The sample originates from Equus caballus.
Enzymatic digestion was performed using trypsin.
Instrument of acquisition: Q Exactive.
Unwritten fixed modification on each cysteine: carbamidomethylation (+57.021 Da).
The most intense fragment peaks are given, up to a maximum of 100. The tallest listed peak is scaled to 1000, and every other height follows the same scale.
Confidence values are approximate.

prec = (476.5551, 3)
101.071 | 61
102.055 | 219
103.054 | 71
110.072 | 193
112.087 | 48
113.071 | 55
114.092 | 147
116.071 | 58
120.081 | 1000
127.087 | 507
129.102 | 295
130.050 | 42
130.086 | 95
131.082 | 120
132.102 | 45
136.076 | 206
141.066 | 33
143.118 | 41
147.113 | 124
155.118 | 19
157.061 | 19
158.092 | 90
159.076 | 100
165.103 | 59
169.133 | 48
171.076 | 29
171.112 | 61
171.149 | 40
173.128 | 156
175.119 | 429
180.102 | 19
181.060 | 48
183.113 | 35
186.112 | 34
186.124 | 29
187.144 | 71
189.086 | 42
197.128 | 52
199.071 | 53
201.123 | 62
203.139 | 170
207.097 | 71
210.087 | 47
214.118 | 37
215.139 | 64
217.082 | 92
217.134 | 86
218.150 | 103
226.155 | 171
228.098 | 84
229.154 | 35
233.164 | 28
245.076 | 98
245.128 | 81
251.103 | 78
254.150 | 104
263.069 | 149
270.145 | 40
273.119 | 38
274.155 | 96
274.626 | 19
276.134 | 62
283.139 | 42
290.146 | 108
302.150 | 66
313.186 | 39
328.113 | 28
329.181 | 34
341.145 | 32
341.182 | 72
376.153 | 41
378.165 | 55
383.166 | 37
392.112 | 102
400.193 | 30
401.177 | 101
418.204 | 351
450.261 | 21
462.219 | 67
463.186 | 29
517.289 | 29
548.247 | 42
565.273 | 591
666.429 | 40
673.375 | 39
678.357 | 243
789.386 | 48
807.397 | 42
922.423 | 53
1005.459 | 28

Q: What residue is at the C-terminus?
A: R = arginine.

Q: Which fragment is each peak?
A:
* 101.07 = imm(Q)
* 102.06 = imm(E)
* 112.09 = imm(R-NH3)
* 120.08 = imm(F)
* 131.08 = a_2
* 141.07 = b_2-H2O
* 158.09 = y_1-NH3
* 159.08 = b_2
* 173.13 = internal SI-CO
* 175.12 = y_1
* 183.11 = internal SI-H2O
* 201.12 = internal SI
* 217.08 = internal DE-CO
* 228.10 = b_3-H2O
* 245.08 = internal DE
* 263.07 = internal M(+15.99)D
* 273.12 = y_2-NH3
* 274.63 = y_4-NH3 2+
* 276.13 = internal FQ
* 283.14 = y_4 2+
* 290.15 = y_2
* 341.18 = b_4-H2O
* 376.15 = internal IM(+15.99)D
* 392.11 = internal M(+15.99)DE
* 400.19 = y_3-H2O
* 401.18 = y_3-NH3
* 418.20 = y_3
* 463.19 = internal SIM(+15.99)D
* 548.25 = y_4-NH3
* 565.27 = y_4
* 678.36 = y_5
* 789.39 = y_6-H2O
* 807.40 = y_6
* 922.42 = y_7
* 1005.46 = y_8-CH4SO

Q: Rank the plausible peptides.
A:
- ASSIM(+15.99)DELFQDR (99%)